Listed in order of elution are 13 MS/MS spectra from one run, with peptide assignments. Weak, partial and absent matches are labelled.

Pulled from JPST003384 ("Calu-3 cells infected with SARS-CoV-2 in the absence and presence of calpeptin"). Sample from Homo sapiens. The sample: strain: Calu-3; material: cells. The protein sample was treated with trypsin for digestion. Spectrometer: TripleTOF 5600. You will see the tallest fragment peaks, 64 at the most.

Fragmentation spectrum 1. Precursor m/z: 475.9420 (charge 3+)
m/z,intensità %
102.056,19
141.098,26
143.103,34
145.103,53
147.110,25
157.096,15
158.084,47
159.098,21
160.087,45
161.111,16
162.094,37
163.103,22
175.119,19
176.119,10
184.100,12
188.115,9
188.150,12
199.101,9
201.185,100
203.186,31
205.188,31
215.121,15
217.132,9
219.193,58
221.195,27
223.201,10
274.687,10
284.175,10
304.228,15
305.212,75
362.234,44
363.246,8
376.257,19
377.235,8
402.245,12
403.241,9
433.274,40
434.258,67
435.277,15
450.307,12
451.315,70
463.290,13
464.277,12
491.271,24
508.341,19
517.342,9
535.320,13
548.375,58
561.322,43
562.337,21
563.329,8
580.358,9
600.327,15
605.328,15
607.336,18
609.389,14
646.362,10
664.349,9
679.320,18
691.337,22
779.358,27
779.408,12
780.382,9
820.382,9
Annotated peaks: E immonium = 102.056; y2++ = 274.687; tag ion = 305.212; b1 = 434.258; y1 = 451.315; y2 = 548.375; b3 = 664.349; b4 = 779.358
ID: [iTRAQ8plex]-ETEDVPK[iTRAQ8plex]
Estimated probability: 50%
Other possibilities: something unlisted, probability 50%

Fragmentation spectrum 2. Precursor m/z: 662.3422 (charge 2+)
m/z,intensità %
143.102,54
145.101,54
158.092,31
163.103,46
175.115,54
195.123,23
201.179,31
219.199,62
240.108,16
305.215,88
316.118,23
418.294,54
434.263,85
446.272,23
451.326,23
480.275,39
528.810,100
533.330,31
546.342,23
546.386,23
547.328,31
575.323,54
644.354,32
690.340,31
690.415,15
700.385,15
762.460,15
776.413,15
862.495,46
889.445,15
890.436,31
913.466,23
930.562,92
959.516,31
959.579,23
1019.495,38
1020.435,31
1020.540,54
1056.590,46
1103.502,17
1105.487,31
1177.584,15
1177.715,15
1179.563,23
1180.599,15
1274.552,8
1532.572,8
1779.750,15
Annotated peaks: y1-NH3 = 158.092; tag ion = 305.215; b1 = 434.263; y5 = 575.323; y8 = 890.436
ID: [iTRAQ8plex]-EAEDELSAR
Estimated probability: 80%
Other possibilities: something unlisted, probability 20%

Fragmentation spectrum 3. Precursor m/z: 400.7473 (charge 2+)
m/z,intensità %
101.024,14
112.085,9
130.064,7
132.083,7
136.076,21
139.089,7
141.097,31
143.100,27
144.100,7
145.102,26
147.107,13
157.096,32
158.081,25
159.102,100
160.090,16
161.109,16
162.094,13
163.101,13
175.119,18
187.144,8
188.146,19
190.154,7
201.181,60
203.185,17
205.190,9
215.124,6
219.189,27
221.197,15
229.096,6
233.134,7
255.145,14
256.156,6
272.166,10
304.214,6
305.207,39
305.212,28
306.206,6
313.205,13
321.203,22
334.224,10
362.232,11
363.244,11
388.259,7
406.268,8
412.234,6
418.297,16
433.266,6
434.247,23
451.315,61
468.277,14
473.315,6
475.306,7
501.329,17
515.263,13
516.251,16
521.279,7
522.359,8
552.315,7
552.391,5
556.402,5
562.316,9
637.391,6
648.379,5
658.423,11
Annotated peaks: no assignments
ID: unassigned

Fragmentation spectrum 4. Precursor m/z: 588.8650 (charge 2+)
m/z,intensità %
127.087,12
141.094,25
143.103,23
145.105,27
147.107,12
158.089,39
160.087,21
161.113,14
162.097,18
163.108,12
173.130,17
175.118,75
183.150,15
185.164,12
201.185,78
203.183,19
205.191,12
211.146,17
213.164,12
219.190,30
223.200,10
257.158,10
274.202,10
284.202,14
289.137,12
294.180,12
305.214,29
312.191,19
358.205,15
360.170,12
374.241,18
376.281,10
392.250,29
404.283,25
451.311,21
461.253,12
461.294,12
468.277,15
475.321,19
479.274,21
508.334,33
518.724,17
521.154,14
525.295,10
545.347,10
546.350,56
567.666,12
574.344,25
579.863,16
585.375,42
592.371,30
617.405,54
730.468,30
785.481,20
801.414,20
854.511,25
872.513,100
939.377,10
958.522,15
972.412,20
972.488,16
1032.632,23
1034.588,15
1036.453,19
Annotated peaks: y1-NH3 = 158.089; y1 = 175.118; y2-NH3 = 257.158; PIT-H2O internal = 294.180; tag ion = 305.214; PIT internal = 312.191; y3-NH3 = 358.205; b1 = 392.250; b2 = 479.274; b3-H2O = 574.344; p-H2O++ = 579.863; y5 = 585.375; b3 = 592.371; y7 = 785.481
ID: [iTRAQ8plex]-SSIPITVR
Estimated probability: 30%
Other possibilities: something unlisted, probability 70%

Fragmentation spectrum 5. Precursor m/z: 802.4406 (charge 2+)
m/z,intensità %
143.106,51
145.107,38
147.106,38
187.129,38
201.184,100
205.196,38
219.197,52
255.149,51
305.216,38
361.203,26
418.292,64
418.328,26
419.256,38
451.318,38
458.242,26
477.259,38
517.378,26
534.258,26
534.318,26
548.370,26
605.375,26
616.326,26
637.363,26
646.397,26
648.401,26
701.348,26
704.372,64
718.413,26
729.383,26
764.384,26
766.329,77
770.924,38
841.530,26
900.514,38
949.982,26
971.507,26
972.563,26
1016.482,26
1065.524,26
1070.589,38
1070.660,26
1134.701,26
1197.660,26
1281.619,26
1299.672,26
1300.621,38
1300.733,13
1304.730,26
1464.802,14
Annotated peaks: no assignments
ID: none found

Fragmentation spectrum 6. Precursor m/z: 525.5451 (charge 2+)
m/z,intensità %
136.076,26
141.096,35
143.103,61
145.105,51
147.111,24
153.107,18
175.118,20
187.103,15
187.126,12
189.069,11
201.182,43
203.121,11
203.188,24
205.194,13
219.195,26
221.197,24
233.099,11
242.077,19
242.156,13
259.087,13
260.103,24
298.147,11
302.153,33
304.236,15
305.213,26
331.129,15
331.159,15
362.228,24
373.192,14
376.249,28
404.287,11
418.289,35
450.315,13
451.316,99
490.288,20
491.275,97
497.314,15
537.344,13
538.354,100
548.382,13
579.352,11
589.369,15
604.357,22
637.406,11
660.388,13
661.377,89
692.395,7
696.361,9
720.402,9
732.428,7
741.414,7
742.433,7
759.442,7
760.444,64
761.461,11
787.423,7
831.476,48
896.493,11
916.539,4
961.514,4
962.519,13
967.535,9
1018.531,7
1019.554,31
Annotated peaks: no assignments
ID: unidentified

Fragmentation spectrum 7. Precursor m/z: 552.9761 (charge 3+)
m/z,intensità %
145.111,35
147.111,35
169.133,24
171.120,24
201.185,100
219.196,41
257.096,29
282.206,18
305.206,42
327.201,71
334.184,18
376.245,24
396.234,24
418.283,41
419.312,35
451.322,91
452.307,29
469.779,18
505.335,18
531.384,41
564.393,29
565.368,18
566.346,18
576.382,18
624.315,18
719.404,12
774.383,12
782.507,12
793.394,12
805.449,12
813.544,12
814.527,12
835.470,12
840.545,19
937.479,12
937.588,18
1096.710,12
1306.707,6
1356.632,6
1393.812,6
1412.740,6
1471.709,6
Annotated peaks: no assignments
ID: no reliable match

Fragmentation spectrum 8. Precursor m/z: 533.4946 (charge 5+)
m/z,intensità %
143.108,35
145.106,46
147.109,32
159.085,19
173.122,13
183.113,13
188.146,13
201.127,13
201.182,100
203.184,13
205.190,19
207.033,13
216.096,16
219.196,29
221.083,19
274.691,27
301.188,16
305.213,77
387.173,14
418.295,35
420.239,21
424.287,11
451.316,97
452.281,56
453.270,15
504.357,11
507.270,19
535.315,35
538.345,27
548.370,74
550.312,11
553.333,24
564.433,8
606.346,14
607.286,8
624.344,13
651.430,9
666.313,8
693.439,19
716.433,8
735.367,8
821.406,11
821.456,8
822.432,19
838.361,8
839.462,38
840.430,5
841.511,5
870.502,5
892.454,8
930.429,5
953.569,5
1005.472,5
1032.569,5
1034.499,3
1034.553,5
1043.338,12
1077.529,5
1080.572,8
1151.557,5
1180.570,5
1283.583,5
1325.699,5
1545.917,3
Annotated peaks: tag ion = 305.213; b1 = 420.239; y1 = 451.316; b2 = 507.270; y2 = 538.345; b3 = 606.346; y3 = 651.430
ID: [iTRAQ8plex]-DSVTEC[Methylthio]K[iTRAQ8plex]QPPVSSLSK[iTRAQ8plex]
Estimated probability: 60%
Other possibilities: something unlisted, probability 40%

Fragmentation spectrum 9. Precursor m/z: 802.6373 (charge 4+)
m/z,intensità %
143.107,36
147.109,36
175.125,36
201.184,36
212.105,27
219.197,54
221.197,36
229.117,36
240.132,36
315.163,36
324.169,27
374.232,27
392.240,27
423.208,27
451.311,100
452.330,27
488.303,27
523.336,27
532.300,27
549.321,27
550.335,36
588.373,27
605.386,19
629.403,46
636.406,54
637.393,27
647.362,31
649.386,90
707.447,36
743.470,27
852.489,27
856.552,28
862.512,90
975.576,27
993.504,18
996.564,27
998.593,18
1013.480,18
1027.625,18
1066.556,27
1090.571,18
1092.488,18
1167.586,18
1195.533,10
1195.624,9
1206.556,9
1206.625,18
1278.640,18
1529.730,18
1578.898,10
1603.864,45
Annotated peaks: PAA internal = 240.132; b1 = 392.240; y1 = 451.311; b3-H2O = 532.300; y3 = 636.406; b4 = 649.386; y4 = 707.447; b7 = 975.576
ID: [iTRAQ8plex]-STGVVNIPAAEC[Methylthio]LDEYEDDEAGQK[iTRAQ8plex]
Estimated probability: 90%

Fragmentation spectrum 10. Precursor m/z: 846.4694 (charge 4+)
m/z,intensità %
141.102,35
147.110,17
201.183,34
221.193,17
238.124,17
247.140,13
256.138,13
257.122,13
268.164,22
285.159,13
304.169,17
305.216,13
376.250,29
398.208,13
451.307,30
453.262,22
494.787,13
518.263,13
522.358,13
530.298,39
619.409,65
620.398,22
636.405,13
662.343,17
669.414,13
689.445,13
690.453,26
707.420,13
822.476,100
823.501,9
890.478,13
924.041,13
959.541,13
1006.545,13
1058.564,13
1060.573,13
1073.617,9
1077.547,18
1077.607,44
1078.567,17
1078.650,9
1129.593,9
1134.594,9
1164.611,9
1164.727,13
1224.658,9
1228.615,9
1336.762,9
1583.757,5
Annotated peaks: no assignments
ID: none found

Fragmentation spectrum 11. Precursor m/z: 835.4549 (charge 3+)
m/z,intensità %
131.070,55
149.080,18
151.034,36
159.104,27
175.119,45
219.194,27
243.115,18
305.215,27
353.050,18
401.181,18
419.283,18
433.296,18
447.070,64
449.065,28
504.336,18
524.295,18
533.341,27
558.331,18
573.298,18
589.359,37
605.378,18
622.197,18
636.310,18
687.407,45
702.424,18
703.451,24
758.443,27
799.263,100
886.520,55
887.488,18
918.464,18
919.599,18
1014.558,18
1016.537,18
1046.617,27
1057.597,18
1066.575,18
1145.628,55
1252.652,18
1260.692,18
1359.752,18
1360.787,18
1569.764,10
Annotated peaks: no assignments
ID: no reliable match

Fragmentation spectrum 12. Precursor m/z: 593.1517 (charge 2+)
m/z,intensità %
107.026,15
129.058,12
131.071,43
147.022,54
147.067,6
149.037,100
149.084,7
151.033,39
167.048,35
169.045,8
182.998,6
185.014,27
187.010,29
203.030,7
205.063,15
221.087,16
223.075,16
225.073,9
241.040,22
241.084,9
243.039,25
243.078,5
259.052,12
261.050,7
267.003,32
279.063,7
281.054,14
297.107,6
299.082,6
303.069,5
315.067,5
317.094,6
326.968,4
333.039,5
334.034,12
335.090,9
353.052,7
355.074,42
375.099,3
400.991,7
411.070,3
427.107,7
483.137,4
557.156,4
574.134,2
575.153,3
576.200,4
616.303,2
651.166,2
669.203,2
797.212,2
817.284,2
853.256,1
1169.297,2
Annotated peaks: no assignments
ID: no confident match

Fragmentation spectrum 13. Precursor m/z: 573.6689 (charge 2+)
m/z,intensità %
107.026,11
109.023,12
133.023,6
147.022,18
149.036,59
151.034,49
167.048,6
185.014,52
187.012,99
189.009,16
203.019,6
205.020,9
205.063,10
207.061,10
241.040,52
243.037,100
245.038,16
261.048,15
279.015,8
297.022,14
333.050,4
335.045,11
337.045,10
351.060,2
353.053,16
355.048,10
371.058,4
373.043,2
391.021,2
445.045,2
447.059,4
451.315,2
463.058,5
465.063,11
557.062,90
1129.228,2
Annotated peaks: no assignments
ID: none found